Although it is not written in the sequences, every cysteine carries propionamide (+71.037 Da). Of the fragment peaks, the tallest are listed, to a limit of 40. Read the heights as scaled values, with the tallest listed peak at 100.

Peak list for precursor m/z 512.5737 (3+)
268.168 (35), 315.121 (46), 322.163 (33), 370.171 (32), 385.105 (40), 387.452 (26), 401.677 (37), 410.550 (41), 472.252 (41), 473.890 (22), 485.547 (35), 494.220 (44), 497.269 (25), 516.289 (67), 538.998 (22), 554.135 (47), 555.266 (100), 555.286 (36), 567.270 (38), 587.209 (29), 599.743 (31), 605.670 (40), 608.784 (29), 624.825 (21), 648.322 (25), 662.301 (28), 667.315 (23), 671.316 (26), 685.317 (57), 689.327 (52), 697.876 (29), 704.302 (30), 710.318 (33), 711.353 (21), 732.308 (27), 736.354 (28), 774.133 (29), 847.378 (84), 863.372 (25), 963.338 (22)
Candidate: KGVTECYECHPK (prob. 55%)
Neutral mass: 1534.699 Da
Peak labels:
- 555.266: y4
- 847.378: y6
- 704.302: y11 2+
- 689.327: b6
- 268.168: b3-NH3
- 497.269: b5-H2O
- 671.316: b6-H2O

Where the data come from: Organism: Homo sapiens. Pathological Tau was isolated from post-mortem brains of people with different tauopathies (Alzheimer disease, familial AD, chronic traumatic encephalopathy, corticobasal degeneration, Pick's disease, progressive supranuclear palsy, dementia with Lewy bodies) and healthy controls to map disease-specific post-translational modifications. This subset holds data-dependent acquisition runs of sarkosyl-insoluble Tau fractions from Alzheimer disease and chronic traumatic encephalopathy cases. Proteolysis was carried out with trypsin. Acquisition was done on timsTOF Pro.